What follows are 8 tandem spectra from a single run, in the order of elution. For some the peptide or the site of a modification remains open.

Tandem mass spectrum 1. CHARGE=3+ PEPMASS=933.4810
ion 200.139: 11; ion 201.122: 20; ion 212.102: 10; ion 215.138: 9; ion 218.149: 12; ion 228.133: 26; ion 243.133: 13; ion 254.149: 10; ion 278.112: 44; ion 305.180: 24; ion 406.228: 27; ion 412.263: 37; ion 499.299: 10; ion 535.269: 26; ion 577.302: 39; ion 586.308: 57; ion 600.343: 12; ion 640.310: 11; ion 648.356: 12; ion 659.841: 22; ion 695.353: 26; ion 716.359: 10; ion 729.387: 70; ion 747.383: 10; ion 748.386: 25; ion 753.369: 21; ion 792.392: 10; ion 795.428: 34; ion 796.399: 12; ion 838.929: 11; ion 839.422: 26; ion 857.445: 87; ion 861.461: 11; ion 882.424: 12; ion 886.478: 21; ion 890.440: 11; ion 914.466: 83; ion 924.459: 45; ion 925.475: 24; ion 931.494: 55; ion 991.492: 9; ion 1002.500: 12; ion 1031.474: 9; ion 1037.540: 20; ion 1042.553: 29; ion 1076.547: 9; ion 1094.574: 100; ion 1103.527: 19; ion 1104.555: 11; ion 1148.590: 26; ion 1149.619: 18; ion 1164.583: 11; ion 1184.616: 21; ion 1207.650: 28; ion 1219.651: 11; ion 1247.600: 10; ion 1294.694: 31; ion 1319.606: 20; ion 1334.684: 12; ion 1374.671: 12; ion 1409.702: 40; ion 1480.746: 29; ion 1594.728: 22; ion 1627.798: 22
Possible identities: {"[Carbamidomethyl]-RVVSTEQGKEFADSLGIEFLETSAK": "medium"}
Fragment annotation: 218.149 y2 +AK, 305.180 y3 +S, 406.228 y4 +T, 535.269 y5 +E, 648.356 y6 +L, 795.428 y7 +F, 924.459 y8 +E, 1037.540 y9 +I, 1094.574 y10 +G, 1207.650 y11 +L, 1294.694 y12 +S, 1409.702 y13 +D, 1480.746 y14 +A, 1627.798 y15 +F, 412.263 b3 +[Carbamidomethyl]-RVV, 499.299 b4 +S, 600.343 b5 +T, 729.387 b6 +E, 857.445 b7 +Q, 914.466 b8 +G, 1042.553 b9 +K, 586.308 b10++ +E, 659.841 b11++ +F, 695.353 b12++ +A, 796.399 b14++ +DS, 1002.500 b18++, 200.139 y2-H2O, 201.122 y2-NH3, 1076.547 y10-H2O, 839.422 b7-H2O, 577.302 b10-H2O++, 215.138 int(IE-CO), 243.133 int(IE)

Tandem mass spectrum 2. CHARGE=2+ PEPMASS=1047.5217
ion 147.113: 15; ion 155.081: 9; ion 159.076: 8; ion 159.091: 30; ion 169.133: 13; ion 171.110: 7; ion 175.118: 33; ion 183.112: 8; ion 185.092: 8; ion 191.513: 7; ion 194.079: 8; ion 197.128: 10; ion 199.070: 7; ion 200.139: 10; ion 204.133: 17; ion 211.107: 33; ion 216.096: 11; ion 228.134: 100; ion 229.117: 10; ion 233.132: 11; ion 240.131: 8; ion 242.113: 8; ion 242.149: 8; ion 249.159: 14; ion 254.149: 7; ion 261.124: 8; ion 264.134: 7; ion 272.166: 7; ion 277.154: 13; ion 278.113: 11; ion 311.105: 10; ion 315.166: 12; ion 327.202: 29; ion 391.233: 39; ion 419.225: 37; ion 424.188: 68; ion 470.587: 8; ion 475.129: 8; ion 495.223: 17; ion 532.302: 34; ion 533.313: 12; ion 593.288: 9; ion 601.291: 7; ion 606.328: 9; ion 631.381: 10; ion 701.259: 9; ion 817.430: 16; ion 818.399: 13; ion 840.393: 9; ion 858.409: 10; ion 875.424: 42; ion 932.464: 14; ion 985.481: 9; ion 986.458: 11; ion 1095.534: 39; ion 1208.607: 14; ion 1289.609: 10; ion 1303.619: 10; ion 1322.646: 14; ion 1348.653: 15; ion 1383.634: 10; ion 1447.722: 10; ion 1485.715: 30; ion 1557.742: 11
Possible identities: {"LYM[Oxidation]IAYNLYDGEVLSQGK isolated at M+1": "high"}
Elemental formula: C95H145N21O30S | Taxon: Phaeodactylum tricornutum | Residues the ladder does not order: L1-Y2, I4-A5, G11-E12, S15-Q16
Fragment annotation: 147.113 y1 +K, 204.133 y2 +G, 419.225 y4 +SQ, 532.302 y5 +L, 631.381 y6 +V, 817.430 y8 +GE, 932.464 y9 +D, 1095.534 y10 +Y, 1208.607 y11 +L, 1322.646 y12 +N, 1485.715 y13 +Y, 277.154 b2 +LY, 424.188 b3 +M[Oxidation], 315.166 y3-NH3, 249.159 a2, 495.223 int(YM[Oxidation]IA)

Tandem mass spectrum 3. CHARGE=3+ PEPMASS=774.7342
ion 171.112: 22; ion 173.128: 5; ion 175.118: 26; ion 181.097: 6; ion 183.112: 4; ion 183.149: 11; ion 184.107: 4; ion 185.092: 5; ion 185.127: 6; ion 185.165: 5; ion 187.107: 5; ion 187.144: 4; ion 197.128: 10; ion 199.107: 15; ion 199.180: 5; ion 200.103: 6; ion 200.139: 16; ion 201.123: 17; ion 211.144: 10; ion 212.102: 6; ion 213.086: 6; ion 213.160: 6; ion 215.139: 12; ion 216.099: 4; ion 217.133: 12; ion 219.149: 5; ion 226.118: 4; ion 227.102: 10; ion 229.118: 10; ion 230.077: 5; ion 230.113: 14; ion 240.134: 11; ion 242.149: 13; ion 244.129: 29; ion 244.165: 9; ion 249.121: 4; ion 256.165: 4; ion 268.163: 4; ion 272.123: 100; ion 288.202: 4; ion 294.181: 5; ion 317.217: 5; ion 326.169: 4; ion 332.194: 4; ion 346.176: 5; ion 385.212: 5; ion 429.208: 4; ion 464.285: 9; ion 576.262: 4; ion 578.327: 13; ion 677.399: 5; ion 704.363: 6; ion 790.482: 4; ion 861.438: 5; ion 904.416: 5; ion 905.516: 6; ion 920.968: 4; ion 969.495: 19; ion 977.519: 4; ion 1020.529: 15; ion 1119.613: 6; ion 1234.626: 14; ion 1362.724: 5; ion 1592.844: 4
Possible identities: {"[Carbamidomethyl]-VDLPTFTEKDVDDIVNFGIK": "low", "VD[Carbamidomethyl]LPTFTEKDVDDIVNFGIK": "very low"}
Fragment annotation (first sequence): 317.217 y3 +GIK, 464.285 y4 +F, 578.327 y5 +N, 677.399 y6 +V, 790.482 y7 +I, 905.516 y8 +D, 1020.529 y9 +D, 1119.613 y10 +V, 1234.626 y11 +D, 1362.724 y12 +K, 920.968 y16++, 969.495 y17++ +P, 272.123 b2 +[Carbamidomethyl]-VD, 385.212 b3 +L, 861.438 y15-H2O++, 244.129 a2, 171.112 int(GI), 181.097 int(PT-H2O), 183.149 int(LP-CO), 185.165 int(IV-CO), 199.107 int(PT), 201.123 int(DL-CO), 211.144 int(LP), 213.160 int(IV), 229.118 int(DL), 249.121 int(TF), 326.169 int(DLP), 346.176 int(PTF), 576.262 int(PTFTE), 704.363 int(PTFTEK)

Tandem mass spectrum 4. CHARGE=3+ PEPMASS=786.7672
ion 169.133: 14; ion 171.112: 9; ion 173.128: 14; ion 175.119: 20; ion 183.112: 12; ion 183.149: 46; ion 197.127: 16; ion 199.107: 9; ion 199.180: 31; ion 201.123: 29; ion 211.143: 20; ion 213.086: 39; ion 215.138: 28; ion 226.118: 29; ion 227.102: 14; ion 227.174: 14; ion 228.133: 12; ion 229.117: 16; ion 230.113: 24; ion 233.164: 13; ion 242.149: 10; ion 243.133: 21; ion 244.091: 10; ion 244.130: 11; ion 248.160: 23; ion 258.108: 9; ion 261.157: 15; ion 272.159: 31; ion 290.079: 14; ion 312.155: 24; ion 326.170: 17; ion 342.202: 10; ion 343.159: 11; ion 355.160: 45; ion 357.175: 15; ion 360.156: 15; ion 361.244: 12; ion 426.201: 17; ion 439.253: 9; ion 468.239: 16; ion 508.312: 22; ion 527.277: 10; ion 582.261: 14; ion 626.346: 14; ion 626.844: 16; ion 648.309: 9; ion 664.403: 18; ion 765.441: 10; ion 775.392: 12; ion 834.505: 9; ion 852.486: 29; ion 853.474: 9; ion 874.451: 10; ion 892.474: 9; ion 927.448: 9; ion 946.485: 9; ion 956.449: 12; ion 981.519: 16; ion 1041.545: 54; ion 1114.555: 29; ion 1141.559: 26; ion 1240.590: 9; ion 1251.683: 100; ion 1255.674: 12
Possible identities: {"LLDAGVAPQEIPLPH[Oxidation]EFLINR": "very low", "LLDAGVAPQEIPLP[Oxidation]HEFLINR": "very low"}
Fragment annotation (first sequence): 175.119 y1 +R, 1041.545 y8, 1251.683 y10 +PL, 626.346 y10++, 227.174 b2 +LL, 342.202 b3 +D, 199.180 a2, 228.133 int(AGV), 244.091 int(DAG), 343.159 int(DAGV), 355.160 int(PQE), 357.175 int(LDAG), 426.201 int(APQE), 626.844 y10++ 13C

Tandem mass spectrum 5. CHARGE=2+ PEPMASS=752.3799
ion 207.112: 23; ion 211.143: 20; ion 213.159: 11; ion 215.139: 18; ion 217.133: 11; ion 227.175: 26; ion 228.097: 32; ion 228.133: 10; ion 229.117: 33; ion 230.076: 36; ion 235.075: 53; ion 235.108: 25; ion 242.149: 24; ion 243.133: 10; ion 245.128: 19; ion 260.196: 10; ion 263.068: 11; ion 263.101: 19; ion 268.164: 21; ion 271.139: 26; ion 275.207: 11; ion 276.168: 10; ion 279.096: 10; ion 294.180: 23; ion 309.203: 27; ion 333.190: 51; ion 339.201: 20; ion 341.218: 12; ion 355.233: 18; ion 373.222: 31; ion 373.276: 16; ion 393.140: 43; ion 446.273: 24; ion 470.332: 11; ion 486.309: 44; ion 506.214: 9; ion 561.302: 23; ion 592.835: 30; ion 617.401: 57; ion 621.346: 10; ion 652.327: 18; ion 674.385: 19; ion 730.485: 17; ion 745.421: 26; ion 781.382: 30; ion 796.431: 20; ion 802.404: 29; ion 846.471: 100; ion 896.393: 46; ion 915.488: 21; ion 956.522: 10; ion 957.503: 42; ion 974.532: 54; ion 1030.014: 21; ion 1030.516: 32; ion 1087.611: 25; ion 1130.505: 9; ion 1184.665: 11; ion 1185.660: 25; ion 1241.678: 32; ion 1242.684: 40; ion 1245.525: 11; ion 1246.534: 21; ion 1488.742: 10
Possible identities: no reliable match

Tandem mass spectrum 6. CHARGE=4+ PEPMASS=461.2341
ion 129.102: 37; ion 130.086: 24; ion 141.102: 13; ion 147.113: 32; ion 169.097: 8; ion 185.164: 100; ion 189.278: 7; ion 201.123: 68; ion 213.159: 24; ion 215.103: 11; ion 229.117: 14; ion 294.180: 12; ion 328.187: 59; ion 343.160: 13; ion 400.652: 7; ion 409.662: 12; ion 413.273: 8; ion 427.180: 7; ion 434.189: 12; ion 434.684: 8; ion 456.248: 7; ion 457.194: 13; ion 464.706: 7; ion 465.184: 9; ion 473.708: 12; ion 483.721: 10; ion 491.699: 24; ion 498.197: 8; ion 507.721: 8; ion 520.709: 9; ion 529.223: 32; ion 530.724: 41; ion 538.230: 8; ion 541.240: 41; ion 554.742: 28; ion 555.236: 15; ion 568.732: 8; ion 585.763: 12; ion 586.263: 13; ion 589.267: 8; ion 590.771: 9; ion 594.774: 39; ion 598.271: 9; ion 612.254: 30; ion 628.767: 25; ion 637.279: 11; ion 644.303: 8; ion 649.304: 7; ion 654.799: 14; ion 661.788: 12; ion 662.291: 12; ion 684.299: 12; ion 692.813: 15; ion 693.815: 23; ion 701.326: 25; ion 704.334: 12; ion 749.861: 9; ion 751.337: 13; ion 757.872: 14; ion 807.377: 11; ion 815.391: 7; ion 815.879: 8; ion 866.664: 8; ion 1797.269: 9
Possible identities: {"LVDLNVIEQC[Carbamidomethyl]VNLFK + a calcium ion in place of two protons (+37.947 Da) (site open)": "fairly high"}
Taxon: Phaeodactylum tricornutum
Fragment annotation: 147.113 y1 +K, 294.180 y2 +F, 538.230 y8++, 594.774 y9++ +I, 644.303 y10++ +V, 701.326 y11++ +N, 757.872 y12++ +L, 815.391 y13++ +D, 213.159 b2 +LV, 328.187 b3 +D, 129.102 y1-H2O, 130.086 y1-NH3, 529.223 y8-H2O++, 585.763 y9-H2O++, 586.263 y9-NH3++, 692.813 y11-NH3++, 185.164 a2, 343.160 int(DLN)

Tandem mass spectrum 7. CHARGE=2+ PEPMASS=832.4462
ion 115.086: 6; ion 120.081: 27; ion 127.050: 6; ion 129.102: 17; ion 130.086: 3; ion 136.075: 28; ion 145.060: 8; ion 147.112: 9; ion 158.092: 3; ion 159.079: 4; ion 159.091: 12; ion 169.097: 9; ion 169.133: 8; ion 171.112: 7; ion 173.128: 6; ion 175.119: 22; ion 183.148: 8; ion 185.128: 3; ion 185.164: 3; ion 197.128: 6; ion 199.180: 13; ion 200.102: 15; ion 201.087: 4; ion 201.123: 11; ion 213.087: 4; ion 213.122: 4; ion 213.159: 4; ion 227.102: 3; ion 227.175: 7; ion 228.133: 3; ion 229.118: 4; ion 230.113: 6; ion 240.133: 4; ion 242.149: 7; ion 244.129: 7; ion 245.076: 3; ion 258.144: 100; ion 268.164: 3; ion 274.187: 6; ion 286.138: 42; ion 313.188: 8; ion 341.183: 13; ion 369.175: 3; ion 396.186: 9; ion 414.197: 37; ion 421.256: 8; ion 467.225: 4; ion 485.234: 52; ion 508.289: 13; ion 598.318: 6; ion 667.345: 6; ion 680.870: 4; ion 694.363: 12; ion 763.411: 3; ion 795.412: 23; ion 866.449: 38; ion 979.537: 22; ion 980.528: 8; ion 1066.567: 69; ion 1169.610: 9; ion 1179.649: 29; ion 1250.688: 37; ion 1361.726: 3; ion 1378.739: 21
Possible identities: {"[Carbamidomethyl]-DLQALSLATWSFVR": "low", "D[Carbamidomethyl]LQALSLATWSFVR": "very low"}
Fragment annotation (first sequence): 175.119 y1 +R, 274.187 y2 +V, 421.256 y3 +F, 508.289 y4 +S, 694.363 y5 +W, 795.412 y6 +T, 866.449 y7 +A, 979.537 y8 +L, 1066.567 y9 +S, 1179.649 y10 +L, 1250.688 y11 +A, 1378.739 y12 +Q, 286.138 b2 +[Carbamidomethyl]-DL, 414.197 b3 +Q, 485.234 b4 +A, 598.318 b5 +L, 158.092 y1-NH3, 1361.726 y12-NH3, 680.870 y12-H2O++, 396.186 b3-H2O, 467.225 b4-H2O, 667.345 b6-H2O, 145.060 a1, 258.144 a2, 173.128 int(LS-CO), 185.128 int(AL), 200.102 int(QA), 201.123 int(LS), 242.149 int(LQ), 313.188 int(LQA), 120.081 F immonium, 159.091 W immonium

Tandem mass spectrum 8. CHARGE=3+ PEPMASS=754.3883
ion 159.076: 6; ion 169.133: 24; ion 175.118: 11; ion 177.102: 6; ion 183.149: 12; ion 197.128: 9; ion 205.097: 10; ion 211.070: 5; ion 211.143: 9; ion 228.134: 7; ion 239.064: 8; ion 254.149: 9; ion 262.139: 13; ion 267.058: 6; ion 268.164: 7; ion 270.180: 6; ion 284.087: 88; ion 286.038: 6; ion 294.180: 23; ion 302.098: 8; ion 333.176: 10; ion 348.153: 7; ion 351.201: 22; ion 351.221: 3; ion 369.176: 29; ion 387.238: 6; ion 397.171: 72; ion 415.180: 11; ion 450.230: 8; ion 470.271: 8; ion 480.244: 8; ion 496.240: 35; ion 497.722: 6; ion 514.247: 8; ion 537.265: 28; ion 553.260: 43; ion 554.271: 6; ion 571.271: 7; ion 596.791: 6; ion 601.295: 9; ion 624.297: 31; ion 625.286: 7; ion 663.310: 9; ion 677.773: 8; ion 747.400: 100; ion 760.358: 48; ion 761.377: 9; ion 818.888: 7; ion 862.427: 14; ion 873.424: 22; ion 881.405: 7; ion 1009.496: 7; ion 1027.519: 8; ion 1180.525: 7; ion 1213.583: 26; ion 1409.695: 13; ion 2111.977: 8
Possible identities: {"ED[Carbamidomethyl]LVGAIPPVGFFDPLGFADK": "very low", "E[Carbamidomethyl]DLVGAIPPVGFFDPLGFADK": "very low", "[Carbamidomethyl]-EDLVGAIPPVGFFDPLGFADK": "very low"}
Fragment annotation (first sequence): 262.139 y2 +DK, 333.176 y3 +A, 480.244 y4 +F, 537.265 y5 +G, 747.400 y7 +PL, 862.427 y8 +D, 1009.496 y9 +F, 1213.583 y11 +GF, 1409.695 y13 +PV, 302.098 b2 +ED[Carbamidomethyl], 415.180 b3 +L, 514.247 b4 +V, 571.271 b5 +G, 284.087 b2-H2O, 397.171 b3-H2O, 496.240 b4-H2O, 553.260 b5-H2O, 624.297 b6-H2O, 169.133 int(PV-CO), 177.102 int(GF-CO), 183.149 int(IP-CO), 197.128 int(PV), 205.097 int(GF), 211.143 int(IP), 228.134 int(VGA), 254.149 int(PVG), 268.164 int(PLG), 270.180 int(LVG), 294.180 int(PPV), 351.201 int(PPVG), 601.295 int(PLGFAD), 663.310 int(PVGFFD)

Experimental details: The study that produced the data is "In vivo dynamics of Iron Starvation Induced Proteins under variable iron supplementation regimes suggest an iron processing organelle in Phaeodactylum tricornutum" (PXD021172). Organism(s): Phaeodactylum tricornutum. Experimental condition: material: cells. Proteolytic enzyme: trypsin. The measurements were made on Q Exactive Plus.